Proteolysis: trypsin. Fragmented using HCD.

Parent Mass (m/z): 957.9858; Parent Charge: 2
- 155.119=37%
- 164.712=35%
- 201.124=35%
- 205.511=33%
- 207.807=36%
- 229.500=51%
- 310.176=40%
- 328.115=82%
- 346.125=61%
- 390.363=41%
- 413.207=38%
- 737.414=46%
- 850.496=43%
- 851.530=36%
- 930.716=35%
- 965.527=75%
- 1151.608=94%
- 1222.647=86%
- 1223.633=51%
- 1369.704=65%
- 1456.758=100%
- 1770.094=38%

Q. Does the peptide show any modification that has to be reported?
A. No reportable modification.

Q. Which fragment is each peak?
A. 201.124 [SI internal]; 310.176 [y2]; 328.115 [b3-H2O]; 346.125 [b3]; 737.414 [y6]; 850.496 [y7]; 965.527 [y8]; 1151.608 [y9]; 1222.647 [y10]; 1369.704 [y11]; 1456.758 [y12]

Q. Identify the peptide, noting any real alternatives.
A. EESISFAWDLLTNVYK, 0.99